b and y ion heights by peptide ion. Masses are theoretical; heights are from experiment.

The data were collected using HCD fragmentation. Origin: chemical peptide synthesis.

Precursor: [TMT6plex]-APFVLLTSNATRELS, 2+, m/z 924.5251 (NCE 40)
301.207	100	b1
398.260	8	b2
504.278	4	y4
545.328	27	b3
605.325	4	y5
644.397	31	b4
676.362	7	y6
750.940	3	b12++
757.481	25	b5
790.405	5	y7
815.462	4	b13++
870.565	11	b6
877.437	8	y8
971.613	4	b7
978.485	13	y9
1091.569	15	y10
1172.688	3	b9
1204.653	15	y11
1303.722	7	y12
1450.790	2	y13
1547.843	18	y14

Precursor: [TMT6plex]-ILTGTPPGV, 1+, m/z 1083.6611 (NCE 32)
272.160	18	y3
343.254	29	b1
369.213	92	y4
456.338	27	b2
470.261	2	y5
557.386	21	b3
614.407	35	b4
715.455	100	b5
741.414	1	y8
812.508	2	b6
966.582	3	b8

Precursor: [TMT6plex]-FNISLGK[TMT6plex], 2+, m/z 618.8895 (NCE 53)
376.276	31	y1
377.239	88	b1
433.297	41	y2
491.282	100	b2
546.381	13	y3
604.366	16	b3
633.413	15	y4
691.398	14	b4
746.497	4	y5
860.540	1	y6

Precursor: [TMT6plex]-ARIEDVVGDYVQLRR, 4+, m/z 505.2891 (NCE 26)
175.119	12	y1
229.158	2	b2++
286.685	2	y4++
331.220	2	y2
336.219	3	y5++
350.221	6	b4++
407.735	29	b5++
417.751	96	y6++
444.304	3	y3
457.269	3	b6++
503.775	11	y8++
506.803	8	b7++
535.314	3	b8++
553.309	8	y9++
572.363	3	y4
592.827	100	b9++
602.844	19	y10++
615.346	16	b14+++
660.357	7	y11++
674.359	17	b10++
699.435	3	b4
723.893	3	b11++
724.878	2	y12++

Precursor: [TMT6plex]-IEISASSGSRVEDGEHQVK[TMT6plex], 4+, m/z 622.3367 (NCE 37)
302.205	2	y3++
343.254	6	b1
370.734	27	y4++
376.276	68	y1
463.766	20	y6++
472.297	14	b2
475.344	80	y2
521.280	3	y7++
585.381	12	b3
603.403	53	y3
609.338	5	b10++
628.648	23	b16+++
634.655	25	y16+++
635.335	4	y9++
671.334	25	b17+++
672.350	7	y17+++
704.357	2	b18+++
715.364	2	y18+++
723.393	8	b12++
743.450	8	b5
780.907	51	b13++
809.418	14	b14++
828.929	3	y13++
830.482	3	b6
872.445	4	y14++
873.939	100	b15++
942.468	17	b16++
951.479	4	y16++
1006.498	2	b17++
1072.543	2	y18++